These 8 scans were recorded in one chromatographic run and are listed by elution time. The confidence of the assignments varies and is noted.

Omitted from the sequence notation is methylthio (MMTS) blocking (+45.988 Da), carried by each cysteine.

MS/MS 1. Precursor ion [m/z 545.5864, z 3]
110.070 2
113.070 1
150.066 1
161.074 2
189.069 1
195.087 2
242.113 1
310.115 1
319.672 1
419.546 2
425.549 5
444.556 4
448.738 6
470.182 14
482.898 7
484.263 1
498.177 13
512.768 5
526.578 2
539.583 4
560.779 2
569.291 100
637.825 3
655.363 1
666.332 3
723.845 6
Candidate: GMDGHP(+15.99)GAP(+15.99)GAP(+15.99)GRPGR [outside chance]; or GMDGHP(+15.99)GAP(+15.99)GAPGRP(+15.99)GR [outside chance]
The fragments leave the site open.
Observed mass: 1633.737 Da
Assigned peaks, assuming the first:
- immonium H, 110.07
- a2, 161.07
- b2, 189.07
- internal-GH, 195.09
- internal-P(+15.99)GA, 242.11
- internal-DGH, 310.12
- y6-NH3++, 319.67
- y14+++, 444.56
- y9++, 448.74
- a5, 470.18
- y15+++, 482.90
- b5, 498.18
- y11++, 512.77
- y16+++, 526.58
- prec-H2O+++, 539.58
- y12-NH3++, 560.78
- y12++, 569.29
- y13++, 637.83
- y6, 655.36
- y14++, 666.33
- y15++, 723.85

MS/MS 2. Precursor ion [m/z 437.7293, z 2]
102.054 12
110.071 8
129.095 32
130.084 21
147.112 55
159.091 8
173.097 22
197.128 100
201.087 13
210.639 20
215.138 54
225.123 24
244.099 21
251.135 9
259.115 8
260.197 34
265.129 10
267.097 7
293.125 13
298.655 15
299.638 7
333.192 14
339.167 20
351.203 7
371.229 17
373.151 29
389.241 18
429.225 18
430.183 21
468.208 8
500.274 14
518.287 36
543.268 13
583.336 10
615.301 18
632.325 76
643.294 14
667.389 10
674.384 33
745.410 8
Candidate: ELNEEIK [secure]
Modified residues: none | Molecular formula: C37H63N9O15 | Error: -0.4 ppm | Matched intensity: 48% | Observed mass: 873.444 Da
Assigned peaks:
- a1, 102.05
- y1-NH3, 130.08
- y1, 147.11
- a2, 215.14
- b2-H2O, 225.12
- y4-NH3++, 251.14
- y2, 260.20
- b3-H2O, 339.17
- y3-H2O, 371.23
- y3, 389.24
- b4-H2O, 468.21
- y4-H2O, 500.27
- y4, 518.29
- y5-NH3, 615.30
- y5, 632.33
- y6, 745.41

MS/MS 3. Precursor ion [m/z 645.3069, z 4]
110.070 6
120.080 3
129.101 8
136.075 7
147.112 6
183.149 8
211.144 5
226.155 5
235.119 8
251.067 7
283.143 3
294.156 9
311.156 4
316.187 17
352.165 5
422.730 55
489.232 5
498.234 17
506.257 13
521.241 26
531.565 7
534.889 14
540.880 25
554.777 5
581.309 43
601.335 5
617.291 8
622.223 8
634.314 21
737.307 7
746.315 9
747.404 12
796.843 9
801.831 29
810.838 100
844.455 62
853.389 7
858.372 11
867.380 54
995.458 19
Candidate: HPEYDHERPDQSEIPLQSGTNK with an M+1 precursor [probable]
Modified residues: none | Molecular formula: C109H165N33O40 | Matched intensity: 67% | Observed mass: 2577.198 Da (M+1 peak)
Assigned peaks:
- immonium H, 110.07
- y1-H2O, 129.10
- immonium Y, 136.08
- y1, 147.11
- internal-IP-CO, 183.15
- internal-IP, 211.14
- b2, 235.12
- y8++, 422.73
- y5-NH3, 489.23
- internal-ERPD, 498.23
- y5, 506.26
- y6-NH3, 617.29
- y6, 634.31
- b12-H2O++, 737.31
- b12++, 746.32
- y7, 747.40
- b13-H2O++, 801.83
- b13++, 810.84
- y8, 844.46
- b14-H2O++, 858.37
- b14++, 867.38

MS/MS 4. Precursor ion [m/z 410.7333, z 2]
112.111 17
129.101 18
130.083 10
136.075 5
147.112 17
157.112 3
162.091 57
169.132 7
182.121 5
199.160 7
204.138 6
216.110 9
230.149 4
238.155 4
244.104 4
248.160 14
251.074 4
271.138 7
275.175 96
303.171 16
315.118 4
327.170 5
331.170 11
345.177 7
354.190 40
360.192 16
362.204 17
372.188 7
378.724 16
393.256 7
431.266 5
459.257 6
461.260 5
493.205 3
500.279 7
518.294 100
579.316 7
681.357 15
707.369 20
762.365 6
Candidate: (+26.02)-IYGVNTK [probable]
Modified residues: an acetaldehyde adduct on the N-terminus | Error: +3.6 ppm | Matched intensity: 61% | Observed mass: 819.452 Da
Assigned peaks:
- a1, 112.11
- y1-H2O, 129.10
- immonium Y, 136.08
- y1, 147.11
- y2-H2O, 230.15
- y2, 248.16
- internal-GVN, 271.14
- a2, 275.18
- b2, 303.17
- y3-NH3, 345.18
- b3, 360.19
- y3, 362.20
- internal-GVNT, 372.19
- a4, 431.27
- b4, 459.26
- y5-H2O, 500.28
- y5, 518.29
- y6, 681.36

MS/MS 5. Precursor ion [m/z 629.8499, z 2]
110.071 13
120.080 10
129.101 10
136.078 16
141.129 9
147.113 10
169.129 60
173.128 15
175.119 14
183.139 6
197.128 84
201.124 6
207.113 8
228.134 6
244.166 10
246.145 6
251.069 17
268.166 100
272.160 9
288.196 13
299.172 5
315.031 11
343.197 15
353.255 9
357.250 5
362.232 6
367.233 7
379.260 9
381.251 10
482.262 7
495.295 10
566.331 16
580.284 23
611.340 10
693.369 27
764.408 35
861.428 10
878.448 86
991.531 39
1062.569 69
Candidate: (+26.02)-VAALNAINQYR [probable]
Modified residues: an acetaldehyde adduct on the N-terminus | Error: +1.8 ppm | Matched intensity: 67% | Observed mass: 1257.685 Da
Assigned peaks:
- immonium Y, 136.08
- y1, 175.12
- b2, 197.13
- internal-LN, 228.13
- b3, 268.17
- internal-ALN, 299.17
- a4, 353.26
- b4, 381.25
- b5, 495.30
- b6, 566.33
- y4, 580.28
- y5, 693.37
- y6, 764.41
- y7-NH3, 861.43
- y7, 878.45
- y8, 991.53
- y9, 1062.57

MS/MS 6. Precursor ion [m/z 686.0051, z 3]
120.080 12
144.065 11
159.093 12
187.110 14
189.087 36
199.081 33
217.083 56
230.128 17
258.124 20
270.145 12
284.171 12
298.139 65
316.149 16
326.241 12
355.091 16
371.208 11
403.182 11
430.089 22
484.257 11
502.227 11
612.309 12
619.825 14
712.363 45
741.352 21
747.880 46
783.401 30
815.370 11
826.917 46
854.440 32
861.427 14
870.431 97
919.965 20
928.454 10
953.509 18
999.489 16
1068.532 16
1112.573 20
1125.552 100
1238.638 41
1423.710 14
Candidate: DTVSSAAGQIGDVLEQAEHK with an M+1 precursor [secure]
Modified residues: none | Molecular formula: C85H139N25O34 | Matched intensity: 75% | Observed mass: 2054.993 Da (M+1 peak)
Assigned peaks:
- a2, 189.09
- b2, 217.08
- y2, 284.17
- b3-H2O, 298.14
- b3, 316.15
- b4, 403.18
- y4, 484.26
- y5, 612.31
- y11++, 619.83
- y13++, 712.36
- y6, 741.35
- y14++, 747.88
- y15++, 783.40
- y16++, 826.92
- y7, 854.44
- y17-H2O++, 861.43
- y17++, 870.43
- y18++, 919.97
- y8, 953.51
- y9, 1068.53
- y10, 1125.55
- y11, 1238.64
- y13, 1423.71

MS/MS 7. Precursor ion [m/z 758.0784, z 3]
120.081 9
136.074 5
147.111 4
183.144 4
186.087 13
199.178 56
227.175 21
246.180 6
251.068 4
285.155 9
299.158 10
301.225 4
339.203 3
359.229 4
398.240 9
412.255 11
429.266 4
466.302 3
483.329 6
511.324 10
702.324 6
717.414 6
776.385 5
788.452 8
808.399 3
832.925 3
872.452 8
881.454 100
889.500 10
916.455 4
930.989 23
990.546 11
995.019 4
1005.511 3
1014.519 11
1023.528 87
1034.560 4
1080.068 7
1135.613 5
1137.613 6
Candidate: not identified
Observed mass: 2271.213 Da

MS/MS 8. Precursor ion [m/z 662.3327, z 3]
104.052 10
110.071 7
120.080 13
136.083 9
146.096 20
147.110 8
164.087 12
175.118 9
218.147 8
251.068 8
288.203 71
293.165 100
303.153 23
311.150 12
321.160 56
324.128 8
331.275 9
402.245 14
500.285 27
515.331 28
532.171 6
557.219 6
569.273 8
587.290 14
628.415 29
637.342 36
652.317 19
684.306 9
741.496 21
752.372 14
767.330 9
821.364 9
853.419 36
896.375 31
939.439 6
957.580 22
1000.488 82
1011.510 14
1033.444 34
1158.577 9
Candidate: DHAISAGDEMSELLLNLR with an M+1 precursor [secure]
Modified residues: none | Molecular formula: C83H138N24O30S | Matched intensity: 30% | Observed mass: 1983.976 Da (M+1 peak)
Assigned peaks:
- immonium M, 104.05
- immonium H, 110.07
- y1, 175.12
- y2, 288.20
- b3, 324.13
- y3, 402.25
- y4, 515.33
- y5, 628.42
- y6, 741.50
- b8, 767.33
- b9, 896.38
- y8, 957.58

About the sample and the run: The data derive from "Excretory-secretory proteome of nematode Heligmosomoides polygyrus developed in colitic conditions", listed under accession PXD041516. Species: Heligmosomoides polygyrus bakeri. The study compares the excretory-secretory proteins of Heligmosomoides polygyrus bakeri fourth-stage larvae, males and females, that developed in mice with dextran sulphate sodium-induced colitis or in untreated control mice. Larvae were collected six days after infection, cultured by sex, and their secreted proteins identified by LC-MS/MS. The peptides result from digestion with trypsin. Tandem mass spectra were obtained on LTQ Orbitrap Elite.